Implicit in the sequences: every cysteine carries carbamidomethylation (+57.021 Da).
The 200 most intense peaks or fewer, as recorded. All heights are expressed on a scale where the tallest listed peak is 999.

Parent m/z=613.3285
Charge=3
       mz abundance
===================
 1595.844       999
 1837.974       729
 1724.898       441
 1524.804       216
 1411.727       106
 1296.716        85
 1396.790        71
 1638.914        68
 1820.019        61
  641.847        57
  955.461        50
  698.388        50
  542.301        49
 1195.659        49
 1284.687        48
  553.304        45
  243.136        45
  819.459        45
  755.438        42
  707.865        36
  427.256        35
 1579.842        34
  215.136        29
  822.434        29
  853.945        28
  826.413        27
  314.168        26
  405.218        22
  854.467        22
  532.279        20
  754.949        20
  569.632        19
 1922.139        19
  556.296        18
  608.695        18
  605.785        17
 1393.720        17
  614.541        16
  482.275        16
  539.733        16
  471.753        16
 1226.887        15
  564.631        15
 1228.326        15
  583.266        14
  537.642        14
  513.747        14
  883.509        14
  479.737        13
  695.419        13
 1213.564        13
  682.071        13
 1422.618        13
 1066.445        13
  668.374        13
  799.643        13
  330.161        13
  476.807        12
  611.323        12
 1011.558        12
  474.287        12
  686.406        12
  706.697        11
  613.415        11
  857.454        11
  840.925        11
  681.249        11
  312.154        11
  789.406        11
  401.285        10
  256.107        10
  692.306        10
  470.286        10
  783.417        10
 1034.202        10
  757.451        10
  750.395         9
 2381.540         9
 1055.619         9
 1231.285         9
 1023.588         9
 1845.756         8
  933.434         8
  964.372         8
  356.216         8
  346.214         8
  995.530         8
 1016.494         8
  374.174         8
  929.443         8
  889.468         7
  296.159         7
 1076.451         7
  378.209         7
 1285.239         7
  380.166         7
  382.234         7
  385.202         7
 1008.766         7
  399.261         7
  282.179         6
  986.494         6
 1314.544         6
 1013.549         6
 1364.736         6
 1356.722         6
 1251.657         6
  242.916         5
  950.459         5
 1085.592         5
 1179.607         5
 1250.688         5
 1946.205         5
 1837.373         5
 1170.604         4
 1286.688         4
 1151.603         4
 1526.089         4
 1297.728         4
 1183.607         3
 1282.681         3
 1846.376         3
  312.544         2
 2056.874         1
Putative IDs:
1. LEALELK(hib)ECLAHTPK 0.90
Mods: hydroxyisobutyrylation on K7
Molecular formula: C81H136N20O26S
Theoretical neutral mass: 1836.9655 Da
Explained intensity: 66%
From protein: Glutathione S-transferase omega-1 (Gsto1, O09131)
Protein positions: 183-197
Protein's organism: Mus musculus
Peak annotations: 1595.844 -> y13, 1837.974 -> p, 1724.898 -> y14, 1524.804 -> y12, 1411.727 -> y11, 641.847 -> y10++, 955.461 -> y8, 553.304 -> y5, 243.136 -> b2, 427.256 -> b4, 215.136 -> a2, 853.945 -> y14-H2O++, 826.413 -> y7, 314.168 -> b3, 556.296 -> b5, 1393.720 -> y11-H2O, 482.275 -> y4, 883.509 -> b7, 789.406 -> b13-NH3++, 356.216 -> internal LEL, 995.530 -> b8-NH3, 296.159 -> b3-H2O, 399.261 -> a4, 1356.722 -> b11, 1151.603 -> y9-H2O, 1282.681 -> y10

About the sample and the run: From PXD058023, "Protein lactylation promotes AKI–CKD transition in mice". Source organism: Mus musculus. Sample conditions: material: kidney. Peptides were produced with trypsin as the protease. Instrument = timsTOF Pro. Processing: isotope clusters collapsed and converted to charge 1; other peaks left as measured.